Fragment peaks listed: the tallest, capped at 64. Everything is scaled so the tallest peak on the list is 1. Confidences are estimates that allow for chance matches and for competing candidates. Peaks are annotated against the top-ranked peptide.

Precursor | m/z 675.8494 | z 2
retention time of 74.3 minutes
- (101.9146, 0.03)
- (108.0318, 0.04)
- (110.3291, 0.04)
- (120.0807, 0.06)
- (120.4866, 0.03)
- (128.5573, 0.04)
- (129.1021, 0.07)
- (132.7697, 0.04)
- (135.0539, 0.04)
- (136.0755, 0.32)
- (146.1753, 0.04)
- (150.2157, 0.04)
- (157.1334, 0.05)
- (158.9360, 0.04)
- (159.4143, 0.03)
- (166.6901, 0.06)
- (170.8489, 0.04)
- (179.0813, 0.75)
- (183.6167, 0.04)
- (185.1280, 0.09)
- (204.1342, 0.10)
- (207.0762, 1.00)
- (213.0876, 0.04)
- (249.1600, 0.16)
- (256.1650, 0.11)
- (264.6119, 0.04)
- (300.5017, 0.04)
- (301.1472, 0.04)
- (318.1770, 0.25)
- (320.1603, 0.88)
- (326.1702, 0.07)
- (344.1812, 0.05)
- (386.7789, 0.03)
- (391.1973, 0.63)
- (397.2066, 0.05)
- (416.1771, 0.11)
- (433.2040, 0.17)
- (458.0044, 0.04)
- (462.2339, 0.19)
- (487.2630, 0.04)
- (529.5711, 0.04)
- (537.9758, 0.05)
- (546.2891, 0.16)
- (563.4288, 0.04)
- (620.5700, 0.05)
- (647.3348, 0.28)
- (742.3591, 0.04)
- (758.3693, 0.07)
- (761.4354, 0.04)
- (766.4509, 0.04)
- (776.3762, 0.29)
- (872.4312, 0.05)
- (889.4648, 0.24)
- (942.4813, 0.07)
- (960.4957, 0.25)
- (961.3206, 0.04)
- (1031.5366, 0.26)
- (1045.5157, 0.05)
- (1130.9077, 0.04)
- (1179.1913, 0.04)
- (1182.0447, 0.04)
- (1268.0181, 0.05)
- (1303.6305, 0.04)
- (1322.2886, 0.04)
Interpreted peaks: y2 = 204.1342, y3 = 318.1770, y4 = 433.2040, y5 = 546.2891, y6 = 647.3348, y7 = 776.3762, y8 = 889.4648, y9 = 960.4957, y10 = 1031.5366, b1 = 207.0762, b2 = 320.1603, b3 = 391.1973, b4 = 462.2339, y1-H2O = 129.1021, y3-NH3 = 301.1472, y4-NH3 = 416.1771, y7-H2O = 758.3693, y8-NH3 = 872.4312, y9-H2O = 942.4813, a1 = 179.0813, LA-CO internal = 157.1334, LA internal = 185.1280, LAA internal = 256.1650, LET-H2O internal = 326.1702, LET internal = 344.1812, Y immonium = 136.0755
Interpretation: [Carbamyl]-YLAALETLDNGK (0.99)
Mods: carbamylation on the N-terminus | Monoisotopic mass: 1349.6827 Da | Precursor error: +1.1 ppm | Organism: Homo sapiens

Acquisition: Biological source: Homo sapiens. Sample details: clinical group: histologically normal; time: adult; material: liver; extract: basic reversed-phase peptide fractionation; method: basic reversed-phase fractionation, LTQ Orbitrap Velos; fraction: 25. Fragmentation by HCD.